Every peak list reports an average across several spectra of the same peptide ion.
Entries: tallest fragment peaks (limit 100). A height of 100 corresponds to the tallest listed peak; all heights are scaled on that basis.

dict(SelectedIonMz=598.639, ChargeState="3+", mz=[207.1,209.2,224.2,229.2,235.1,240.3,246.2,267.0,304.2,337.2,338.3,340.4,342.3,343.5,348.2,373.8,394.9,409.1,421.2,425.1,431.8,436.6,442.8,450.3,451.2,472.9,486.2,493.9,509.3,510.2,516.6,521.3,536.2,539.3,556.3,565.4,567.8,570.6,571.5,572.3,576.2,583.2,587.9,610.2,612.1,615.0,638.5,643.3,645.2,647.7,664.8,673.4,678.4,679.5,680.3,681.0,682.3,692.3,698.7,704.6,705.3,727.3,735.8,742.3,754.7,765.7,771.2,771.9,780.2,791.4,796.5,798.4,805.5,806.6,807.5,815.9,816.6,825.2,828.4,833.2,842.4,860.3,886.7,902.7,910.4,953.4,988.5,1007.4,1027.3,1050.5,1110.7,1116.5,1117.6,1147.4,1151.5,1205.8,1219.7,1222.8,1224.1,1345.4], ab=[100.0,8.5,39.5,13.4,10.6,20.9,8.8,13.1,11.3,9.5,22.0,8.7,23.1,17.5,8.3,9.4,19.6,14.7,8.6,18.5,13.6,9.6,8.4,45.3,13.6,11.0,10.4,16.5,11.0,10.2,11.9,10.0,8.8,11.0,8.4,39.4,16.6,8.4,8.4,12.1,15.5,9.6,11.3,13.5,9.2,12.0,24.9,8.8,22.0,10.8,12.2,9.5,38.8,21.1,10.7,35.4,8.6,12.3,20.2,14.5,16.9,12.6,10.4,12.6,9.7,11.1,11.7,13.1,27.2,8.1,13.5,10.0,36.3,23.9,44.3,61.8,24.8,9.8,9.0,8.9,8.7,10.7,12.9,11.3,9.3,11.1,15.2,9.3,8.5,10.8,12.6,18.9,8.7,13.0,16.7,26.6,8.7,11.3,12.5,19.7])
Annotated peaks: y4 = 450.3 | y5 = 565.4 | y6 = 678.4 | y9 = 1050.5 | y10 = 1151.5 | y10(2+) = 576.2 | y11 = 1222.8 | y11(2+) = 612.1 | y15(2+) = 815.9 | b2 = 235.1 | b6 = 643.3 | b10 = 1116.5 | a2 = 207.1 | y4 isotope = 451.2 | y6 isotope = 679.5 | b10 isotope = 1117.6
Call: YAAEHATDEQIDL(+6)LAK (confidence 0.99)
Elemental formula: C72[13C]6H122N20O28 | Backbone bonds with an ion: 8 of 15 | Protein match: HTH-type transcriptional repressor NanR (nanR, P0A8W0) | Organism: Escherichia coli | Residues whose order the peaks leave open: A3-H5, D8-Q10, L13-K16

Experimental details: Material from Escherichia coli was analysed. Ion dissociation was performed by HCD. MS2 resolution: low (0.5 m/z tolerance).